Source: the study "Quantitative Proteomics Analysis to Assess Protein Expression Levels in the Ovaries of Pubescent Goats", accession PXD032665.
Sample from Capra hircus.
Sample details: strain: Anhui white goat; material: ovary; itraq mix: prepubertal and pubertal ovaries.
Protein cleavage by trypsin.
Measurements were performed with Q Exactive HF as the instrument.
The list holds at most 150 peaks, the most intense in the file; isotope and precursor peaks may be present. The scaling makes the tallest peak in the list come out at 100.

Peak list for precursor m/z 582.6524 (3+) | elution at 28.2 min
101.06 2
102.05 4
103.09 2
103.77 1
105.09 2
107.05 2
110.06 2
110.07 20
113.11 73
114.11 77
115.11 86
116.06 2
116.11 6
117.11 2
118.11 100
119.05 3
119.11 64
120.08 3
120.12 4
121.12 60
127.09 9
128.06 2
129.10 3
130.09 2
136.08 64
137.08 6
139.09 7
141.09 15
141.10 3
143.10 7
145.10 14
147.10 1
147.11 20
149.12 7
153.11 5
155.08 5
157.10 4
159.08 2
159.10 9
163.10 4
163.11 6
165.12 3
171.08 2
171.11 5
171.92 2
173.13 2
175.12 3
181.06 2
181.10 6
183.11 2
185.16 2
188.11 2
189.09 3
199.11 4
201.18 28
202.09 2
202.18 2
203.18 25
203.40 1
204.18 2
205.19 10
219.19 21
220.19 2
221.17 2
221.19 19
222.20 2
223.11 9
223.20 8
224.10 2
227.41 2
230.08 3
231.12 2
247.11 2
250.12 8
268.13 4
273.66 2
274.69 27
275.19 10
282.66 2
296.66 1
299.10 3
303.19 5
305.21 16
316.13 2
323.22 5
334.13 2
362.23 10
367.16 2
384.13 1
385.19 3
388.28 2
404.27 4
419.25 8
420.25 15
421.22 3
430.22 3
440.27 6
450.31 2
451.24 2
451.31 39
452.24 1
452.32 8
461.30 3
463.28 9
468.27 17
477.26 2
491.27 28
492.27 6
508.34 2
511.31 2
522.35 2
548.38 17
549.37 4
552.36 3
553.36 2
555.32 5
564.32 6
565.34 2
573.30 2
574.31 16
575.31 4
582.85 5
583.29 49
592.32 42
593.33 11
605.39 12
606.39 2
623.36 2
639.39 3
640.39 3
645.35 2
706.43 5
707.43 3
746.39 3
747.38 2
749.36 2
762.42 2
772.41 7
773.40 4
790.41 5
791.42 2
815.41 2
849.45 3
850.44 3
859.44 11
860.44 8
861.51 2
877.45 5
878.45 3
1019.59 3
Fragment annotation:
| m/z | ion |
|---|---|
| 451.31 | y1 |
| 274.69 | y2 2+ |
| 605.39 | y3 |
| 303.19 | y3 2+ |
| 706.43 | y4 |
| 362.23 | b1 |
| 491.27 | b2 |
| 592.32 | b3 |
| 790.41 | b5 |
| 877.45 | b6 |
| 574.31 | b3-H2O |
| 772.41 | b5-H2O |
| 859.44 | b6-H2O |
| 463.28 | a2 |
| 564.32 | a3 |
| 762.42 | a5 |
| 849.45 | a6 |
| 102.05 | imm. E |
| 136.08 | imm. Y |
| 305.21 | whole tag |
| 113.11 | reporter ion |
| 114.11 | reporter ion |
| 115.11 | reporter ion |
| 116.11 | reporter ion |
| 117.11 | reporter ion |
| 118.11 | reporter ion |
| 119.11 | reporter ion |
| 120.12 | reporter ion |
| 121.12 | reporter ion |
| 137.08 | imm. Y iso1 |
| 275.19 | y2 2+ iso1 |
| 452.32 | y1 iso1 |
| 492.27 | b2 iso1 |
| 575.31 | b3-H2O iso1 |
| 593.33 | b3 iso1 |
| 606.39 | y3 iso1 |
| 707.43 | y4 iso1 |
| 791.42 | b5 iso1 |
| 860.44 | b6-H2O iso1 |
| 878.45 | b6 iso1 |
Peptide candidates:
  [iTRAQ8plex]-GETPTSYTGPK[iTRAQ8plex] [very strong, 99%]
Chemical formula: C63[13C]14H124N18[15N]2O25; Calculated mass: 1744.9457 Da; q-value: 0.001